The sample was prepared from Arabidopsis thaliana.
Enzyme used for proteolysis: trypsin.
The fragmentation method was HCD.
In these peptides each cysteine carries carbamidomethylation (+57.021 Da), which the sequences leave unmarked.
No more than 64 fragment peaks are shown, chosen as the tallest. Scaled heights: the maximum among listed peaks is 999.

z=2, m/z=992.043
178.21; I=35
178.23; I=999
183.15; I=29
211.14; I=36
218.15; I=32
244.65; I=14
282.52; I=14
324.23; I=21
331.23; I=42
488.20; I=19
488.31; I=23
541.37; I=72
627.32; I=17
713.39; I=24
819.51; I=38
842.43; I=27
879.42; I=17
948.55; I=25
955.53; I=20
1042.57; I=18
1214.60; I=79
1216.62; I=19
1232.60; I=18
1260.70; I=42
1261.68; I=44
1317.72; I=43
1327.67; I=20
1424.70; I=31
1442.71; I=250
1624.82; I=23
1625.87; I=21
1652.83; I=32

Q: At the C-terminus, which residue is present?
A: K = lysine.

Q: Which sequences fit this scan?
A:
#1 SREVLQELSGDLDPIIAK: secure

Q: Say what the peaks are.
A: 218.15 [y2] | 324.23 [internal PII] | 331.23 [y3] | 541.37 [y5] | 713.39 [b6] | 842.43 [b7] | 955.53 [b8] | 1042.57 [b9] | 1214.60 [b11] | 1327.67 [b12] | 1424.70 [b13-18] | 1442.71 [b13] | 1652.83 [b15]

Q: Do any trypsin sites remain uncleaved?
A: Missed cleavages: 1; C-terminal to R2.

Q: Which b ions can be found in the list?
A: b6, b7, b8, b9, b11, b12, b13 and b15.